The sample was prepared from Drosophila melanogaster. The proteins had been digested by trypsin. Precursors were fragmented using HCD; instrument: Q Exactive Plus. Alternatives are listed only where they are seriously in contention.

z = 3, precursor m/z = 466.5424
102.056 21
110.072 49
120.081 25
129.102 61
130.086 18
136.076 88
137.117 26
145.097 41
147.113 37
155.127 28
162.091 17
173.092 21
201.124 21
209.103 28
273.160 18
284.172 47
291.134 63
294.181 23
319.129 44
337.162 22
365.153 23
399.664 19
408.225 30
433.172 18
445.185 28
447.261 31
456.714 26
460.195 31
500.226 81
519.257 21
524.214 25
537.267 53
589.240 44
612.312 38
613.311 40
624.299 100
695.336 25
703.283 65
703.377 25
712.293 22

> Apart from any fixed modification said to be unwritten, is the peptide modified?
Modifications to report: none.

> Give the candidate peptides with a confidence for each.
MRGDENASENFK [0.99]

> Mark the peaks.
624.30,y5
703.28,b6
129.10,y1-H2O
537.27,y4
589.24,b5
147.11,y1
460.20,b4
408.23,y3
120.08,imm(F)
695.34,y6
294.18,y2
519.26,y4-H2O
102.06,imm(E)
130.09,y1-NH3
Apparently also in the isolation window: HAQYLASTSM[Oxidation]DR (3+, m/z 465.88): b2 209.10, b3 337.16, b4 500.23, y4 524.21, b5 613.31, y6 712.29